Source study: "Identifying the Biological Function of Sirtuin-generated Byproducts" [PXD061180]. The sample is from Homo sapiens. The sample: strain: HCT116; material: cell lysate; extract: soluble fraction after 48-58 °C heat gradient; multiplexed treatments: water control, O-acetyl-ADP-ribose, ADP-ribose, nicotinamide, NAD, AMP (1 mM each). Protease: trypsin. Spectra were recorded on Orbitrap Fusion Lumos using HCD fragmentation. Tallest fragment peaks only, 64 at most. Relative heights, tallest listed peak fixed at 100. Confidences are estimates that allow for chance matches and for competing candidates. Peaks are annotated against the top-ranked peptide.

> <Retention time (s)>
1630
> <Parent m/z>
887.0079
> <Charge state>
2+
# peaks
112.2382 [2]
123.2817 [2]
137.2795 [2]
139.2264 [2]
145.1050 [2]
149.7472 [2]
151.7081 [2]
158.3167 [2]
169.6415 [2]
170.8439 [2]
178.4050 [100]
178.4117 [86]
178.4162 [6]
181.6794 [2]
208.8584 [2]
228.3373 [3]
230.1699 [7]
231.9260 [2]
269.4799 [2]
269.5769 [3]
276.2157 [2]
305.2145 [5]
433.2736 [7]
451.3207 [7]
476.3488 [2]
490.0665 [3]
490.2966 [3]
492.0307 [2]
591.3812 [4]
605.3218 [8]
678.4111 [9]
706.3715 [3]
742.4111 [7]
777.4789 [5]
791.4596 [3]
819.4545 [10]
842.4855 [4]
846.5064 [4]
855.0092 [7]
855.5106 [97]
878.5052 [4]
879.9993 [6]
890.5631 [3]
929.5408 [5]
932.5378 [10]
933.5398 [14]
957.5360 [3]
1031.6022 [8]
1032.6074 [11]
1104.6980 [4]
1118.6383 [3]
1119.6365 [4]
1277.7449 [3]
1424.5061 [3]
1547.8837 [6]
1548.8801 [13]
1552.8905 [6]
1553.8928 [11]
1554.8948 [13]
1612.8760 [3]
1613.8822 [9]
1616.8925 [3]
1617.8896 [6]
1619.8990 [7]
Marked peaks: 451.3207 y(1) +K[+304.2071], 742.4111 y(4) +SGM[+15.9949], 433.2736 b(1) +[+304.2071]-Q, 490.2966 b(2) +G, 605.3218 b(3) +D, 706.3715 b(4) +T, 819.4545 b(5) +I, 932.5378 b(6) +L, 1031.6022 b(7) +V, 1118.6383 b(8) +S, 591.3812 y(3)-CH4SO, 678.4111 y(4)-CH4SO, 777.4789 y(5)-CH4SO, 890.5631 y(6)-CH4SO, 1104.6980 y(8)-CH4SO, 791.4596 a(5), 855.0092 precursor-CH4SO^2, 305.2145 intact tag
Proposed sequence: [+304.2071]-QGDTILVSGM[+15.9949]K[+304.2071] (90%)
Modifications: a TMTpro tag on the N-terminus, oxidation on M10 and a TMTpro tag on K11; Molecular formula: C64[13C]14H135N15[15N]4O24S; Error: +0.8 ppm; Matched intensity: 18%; From protein: Nuclear pore membrane glycoprotein 210 (NUP210, Q8TEM1); Location: 202-212; Measured neutral mass: 1772.001 Da